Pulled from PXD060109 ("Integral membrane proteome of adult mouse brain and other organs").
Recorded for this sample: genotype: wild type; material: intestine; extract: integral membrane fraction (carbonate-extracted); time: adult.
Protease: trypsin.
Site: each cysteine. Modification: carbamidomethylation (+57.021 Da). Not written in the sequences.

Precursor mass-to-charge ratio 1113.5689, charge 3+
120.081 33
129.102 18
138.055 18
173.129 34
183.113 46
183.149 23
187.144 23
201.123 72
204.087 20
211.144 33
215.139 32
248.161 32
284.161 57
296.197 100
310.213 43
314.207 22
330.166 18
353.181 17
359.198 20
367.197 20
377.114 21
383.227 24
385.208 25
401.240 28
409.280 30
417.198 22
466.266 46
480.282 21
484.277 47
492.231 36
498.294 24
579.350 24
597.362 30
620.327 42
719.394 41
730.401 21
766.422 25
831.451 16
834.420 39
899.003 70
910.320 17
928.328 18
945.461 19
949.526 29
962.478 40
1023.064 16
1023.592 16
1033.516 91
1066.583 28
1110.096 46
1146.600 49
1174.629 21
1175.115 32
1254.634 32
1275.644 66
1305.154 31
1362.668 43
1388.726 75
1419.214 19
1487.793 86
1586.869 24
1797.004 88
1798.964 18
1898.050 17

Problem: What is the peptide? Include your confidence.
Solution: VTLSTLDTCESSFTPLVVIELAQDVKDETK
Match probability: 0.99

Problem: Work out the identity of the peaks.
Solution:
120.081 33 imm(F)
129.102 18 y1-H2O+
138.055 18 none
173.129 34 a2+
183.113 46 b2-H2O+
183.149 23 internal-PL-CO
187.144 23 internal-TL-CO
201.123 72 b2+
204.087 20 none
211.144 33 internal-PL
215.139 32 internal-TL
248.161 32 y2+
284.161 57 none
296.197 100 b3-H2O+
310.213 43 internal-PLV
314.207 22 b3+
330.166 18 internal-TLD
353.181 17 none
359.198 20 none
367.197 20 none
377.114 21 internal-DTC
383.227 24 b4-H2O+
385.208 25 none
401.240 28 b4+
409.280 30 internal-PLVV
417.198 22 internal-STLD
466.266 46 none
480.282 21 none
484.277 47 b5-H2O+
492.231 36 y4+
498.294 24 none
579.350 24 none
597.362 30 b6-H2O+
620.327 42 y5+
719.394 41 y6+
730.401 21 b7+
766.422 25 none
831.451 16 b8+
834.420 39 y7+
899.003 70 y16++
910.320 17 none
928.328 18 none
945.461 19 y8-NH3+
949.526 29 y17++
962.478 40 y8+
1023.064 16 y18++
1023.592 16 none
1033.516 91 y9+
1066.583 28 y19++
1110.096 46 y20++
1146.600 49 y10+
1174.629 21 none
1175.115 32 none
1254.634 32 y22++
1275.644 66 y11+
1305.154 31 y23++
1362.668 43 y24++
1388.726 75 y12+
1419.214 19 y25++
1487.793 86 y13+
1586.869 24 y14+
1797.004 88 y16+
1798.964 18 none
1898.050 17 y17+

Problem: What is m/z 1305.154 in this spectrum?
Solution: m/z 1305.154 corresponds to y23++, i.e. the last 23 residues (TCESSFTPLVVIELAQDVKDETK), charge 2+.

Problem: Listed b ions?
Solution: b2, b3, b4, b7 and b8.